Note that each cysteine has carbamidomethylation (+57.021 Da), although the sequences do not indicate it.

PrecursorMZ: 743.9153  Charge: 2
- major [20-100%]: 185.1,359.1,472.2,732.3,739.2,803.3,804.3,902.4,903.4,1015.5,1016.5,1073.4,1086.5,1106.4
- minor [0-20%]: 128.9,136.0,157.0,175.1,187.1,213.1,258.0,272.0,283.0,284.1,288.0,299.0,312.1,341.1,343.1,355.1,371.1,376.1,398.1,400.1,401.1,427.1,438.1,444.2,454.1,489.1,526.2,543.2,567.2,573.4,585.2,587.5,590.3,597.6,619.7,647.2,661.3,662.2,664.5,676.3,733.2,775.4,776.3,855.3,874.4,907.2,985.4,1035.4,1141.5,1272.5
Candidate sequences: {"ITDAALVAAATLSNR": "99%"}
Mods: none
Mass error: +0.6 ppm
Backbone bonds with an ion: 11 of 14
Species: Trichodesmium erythraeum
Neutral mass: 1485.816 Da
What each peak is: 803.3 = y8+, 902.4 = y9+, 732.3 = y7+, 1015.5 = y10+, 804.3 = y8+ isotope, 903.4 = y9+ isotope, 1016.5 = y10+ isotope, 472.2 = b5+, 359.1 = y3-NH3+, 1086.5 = y11+, 590.3 = y5+, 454.1 = b5-H2O+, 661.3 = y6+, 1272.5 = y13+, 312.1 = b3-H2O+, 187.1 = a2+, 401.1 = b4+, 585.2 = b6+, 489.1 = y4+, 733.2 = y7+ isotope, 175.1 = y1+, 376.1 = y3+, 157.0 = y1-H2O+, 444.2 = a5+, 567.2 = b6-H2O+, 272.0 = y2-NH3+

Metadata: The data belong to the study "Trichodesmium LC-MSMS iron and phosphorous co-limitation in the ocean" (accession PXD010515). Species of origin: Trichodesmium erythraeum IMS101. Recorded for this sample: strain: IMS101. Protease: trypsin. Instrument | Orbitrap Fusion. Fragments were measured at unit resolution, so match them within 0.5 m/z.